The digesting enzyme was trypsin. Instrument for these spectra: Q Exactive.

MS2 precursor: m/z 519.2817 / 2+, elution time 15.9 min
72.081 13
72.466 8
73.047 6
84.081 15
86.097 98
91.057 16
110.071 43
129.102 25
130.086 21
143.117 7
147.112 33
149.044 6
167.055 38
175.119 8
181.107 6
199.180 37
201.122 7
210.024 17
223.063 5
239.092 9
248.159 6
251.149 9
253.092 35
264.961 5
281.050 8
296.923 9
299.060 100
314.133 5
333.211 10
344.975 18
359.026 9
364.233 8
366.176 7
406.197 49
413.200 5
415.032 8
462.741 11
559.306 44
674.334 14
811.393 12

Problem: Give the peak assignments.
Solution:
147.112  y1 +K
333.211  y3 +SV
559.306  y5 +PE
674.334  y6 +D
811.393  y7 +H
406.197  y7 2+
462.741  y8 2+ +L
364.233  b3 +ILH
129.102  y1-H2O
130.086  y1-NH3
199.180  a2
251.149  int. LH
253.092  int. HD
314.133  int. PES
366.176  int. LHD
413.200  int. PESV
72.081  imm V
84.081  imm K-NH3
86.097  imm L/I
110.071  imm H

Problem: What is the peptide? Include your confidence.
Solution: {"ILHDPESVK": 0.99}

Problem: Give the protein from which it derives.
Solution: Uncharacterized protein (NITMOv2_4591, A0A0K2GJ39), residues 465 to 473.

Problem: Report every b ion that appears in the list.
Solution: b3.

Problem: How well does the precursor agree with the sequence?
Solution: Theoretical m/z = 519.2849, thus error = -6.2 ppm.